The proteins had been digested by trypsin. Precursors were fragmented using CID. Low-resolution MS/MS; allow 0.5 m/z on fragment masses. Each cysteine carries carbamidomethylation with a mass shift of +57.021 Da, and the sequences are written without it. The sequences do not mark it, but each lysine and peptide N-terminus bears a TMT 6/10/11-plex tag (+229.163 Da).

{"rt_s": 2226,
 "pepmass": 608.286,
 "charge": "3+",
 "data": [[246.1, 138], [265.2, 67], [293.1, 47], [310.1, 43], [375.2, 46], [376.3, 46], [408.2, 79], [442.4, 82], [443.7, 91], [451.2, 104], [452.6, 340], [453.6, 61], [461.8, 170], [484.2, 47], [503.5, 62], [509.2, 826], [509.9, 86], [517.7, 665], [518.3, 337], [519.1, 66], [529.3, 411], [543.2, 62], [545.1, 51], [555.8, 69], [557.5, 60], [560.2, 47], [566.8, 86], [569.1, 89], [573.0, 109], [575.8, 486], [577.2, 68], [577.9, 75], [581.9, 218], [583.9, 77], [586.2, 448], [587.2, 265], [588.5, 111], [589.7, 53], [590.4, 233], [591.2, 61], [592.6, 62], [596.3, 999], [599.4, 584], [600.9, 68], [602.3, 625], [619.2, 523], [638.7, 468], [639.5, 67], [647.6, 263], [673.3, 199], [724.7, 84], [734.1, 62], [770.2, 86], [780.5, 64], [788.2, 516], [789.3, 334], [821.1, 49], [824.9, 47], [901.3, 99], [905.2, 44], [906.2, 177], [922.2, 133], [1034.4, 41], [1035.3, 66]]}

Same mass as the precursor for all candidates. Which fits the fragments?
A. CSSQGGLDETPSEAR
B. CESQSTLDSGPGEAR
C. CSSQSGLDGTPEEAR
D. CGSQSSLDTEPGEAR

CESQSTLDSGPGEAR (B). How many b and y ions match? 8 for A, 15 for B, 4 for C and 4 for D.

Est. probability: 0.99
Fragment annotation: 246.1 (y2); 265.2 (y5 2+); 375.2 (y3); 442.4 (y9-H2O 2+); 451.2 (y9 2+); 461.8 (b6 2+); 509.2 (b7-H2O 2+); 518.3 (b7 2+); 529.3 (y5); 566.8 (b8-H2O 2+); 575.8 (b8 2+); 586.2 (y6); 602.3 (parent-H2O 3+); 619.2 (b9 2+); 638.7 (b10-H2O 2+); 647.6 (b10 2+); 673.3 (y7); 724.7 (b12 2+); 788.2 (y8); 824.9 (b14 2+); 901.3 (y9); 922.2 (b6); 1035.3 (b7)